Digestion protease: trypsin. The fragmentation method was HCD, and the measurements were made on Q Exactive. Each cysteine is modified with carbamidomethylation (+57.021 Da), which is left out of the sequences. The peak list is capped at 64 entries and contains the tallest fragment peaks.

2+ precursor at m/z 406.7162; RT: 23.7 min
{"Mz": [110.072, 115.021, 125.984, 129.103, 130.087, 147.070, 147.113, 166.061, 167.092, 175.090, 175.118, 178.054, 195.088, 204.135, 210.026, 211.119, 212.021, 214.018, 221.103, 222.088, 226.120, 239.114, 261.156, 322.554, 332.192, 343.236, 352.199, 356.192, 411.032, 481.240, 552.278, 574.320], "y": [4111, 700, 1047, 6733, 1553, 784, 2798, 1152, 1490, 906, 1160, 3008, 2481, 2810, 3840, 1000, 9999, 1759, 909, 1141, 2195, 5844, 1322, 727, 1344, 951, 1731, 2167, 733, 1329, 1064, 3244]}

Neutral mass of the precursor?
With 1.00728 as the proton mass, (m/z − 1.00728) × 2 = 811.418 Da.

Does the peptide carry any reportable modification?
None.

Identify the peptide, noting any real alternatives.
THLEANK
Probability correct: 0.99

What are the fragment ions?
y1 (147.113), y2 (261.156), y3 (332.192), y5 (574.320), y6(2+) (356.192), b2 (239.114), b3 (352.199), b4 (481.240), b5 (552.278), y1-H2O (129.103), y1-NH3 (130.087), b2-H2O (221.103), a2 (211.119), H immonium (110.072)

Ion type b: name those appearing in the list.
b2, b3, b4 and b5.

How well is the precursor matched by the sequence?
Calculated m/z: 406.7167; error: -1.2 ppm.

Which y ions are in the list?
y1, y2, y3, y5 and y6.

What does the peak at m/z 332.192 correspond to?
For m/z 332.192, the assignment is y3: the last 3 residues (ANK), charge 1+.